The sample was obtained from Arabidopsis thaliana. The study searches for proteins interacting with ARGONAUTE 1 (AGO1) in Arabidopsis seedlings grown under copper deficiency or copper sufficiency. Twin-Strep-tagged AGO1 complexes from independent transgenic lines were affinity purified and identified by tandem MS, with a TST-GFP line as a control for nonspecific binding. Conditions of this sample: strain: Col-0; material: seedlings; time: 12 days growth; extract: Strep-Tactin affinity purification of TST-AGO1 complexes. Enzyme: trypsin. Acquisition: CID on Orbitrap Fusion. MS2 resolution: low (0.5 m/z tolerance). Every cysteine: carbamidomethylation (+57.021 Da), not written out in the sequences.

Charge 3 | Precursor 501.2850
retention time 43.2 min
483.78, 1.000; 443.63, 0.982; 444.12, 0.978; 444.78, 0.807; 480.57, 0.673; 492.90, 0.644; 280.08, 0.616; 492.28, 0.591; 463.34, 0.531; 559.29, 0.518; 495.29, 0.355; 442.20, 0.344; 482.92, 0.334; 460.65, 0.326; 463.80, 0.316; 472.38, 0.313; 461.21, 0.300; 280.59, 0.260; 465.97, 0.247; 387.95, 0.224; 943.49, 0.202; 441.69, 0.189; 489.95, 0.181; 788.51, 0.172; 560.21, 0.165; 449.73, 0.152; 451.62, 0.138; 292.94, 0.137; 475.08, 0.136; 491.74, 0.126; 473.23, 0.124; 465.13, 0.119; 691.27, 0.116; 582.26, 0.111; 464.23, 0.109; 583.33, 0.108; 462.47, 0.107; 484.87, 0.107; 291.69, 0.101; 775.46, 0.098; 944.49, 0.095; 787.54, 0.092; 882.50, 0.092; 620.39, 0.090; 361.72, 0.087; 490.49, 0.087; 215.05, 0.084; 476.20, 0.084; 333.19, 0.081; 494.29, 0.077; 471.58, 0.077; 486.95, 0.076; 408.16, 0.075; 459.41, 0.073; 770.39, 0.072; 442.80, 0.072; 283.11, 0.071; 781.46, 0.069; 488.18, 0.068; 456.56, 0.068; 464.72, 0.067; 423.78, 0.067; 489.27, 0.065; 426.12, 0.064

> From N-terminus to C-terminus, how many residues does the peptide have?
13 residues long.

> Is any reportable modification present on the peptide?
None to report.

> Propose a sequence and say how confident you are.
#1 KLQLVPTYPEGTR | 98%

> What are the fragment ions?
* 333.19 = y3
* 559.29 = y5
* 280.08 = y5^2
* 361.72 = y6^2
* 460.65 = y8^2
* 582.26 = b5
* 291.69 = b5^2
* 943.49 = b8
* 472.38 = b8^2
* 463.34 = b8-H2O^2
* 495.29 = parent-H2O^3
* 560.21 = y5 isotope
* 944.49 = b8 isotope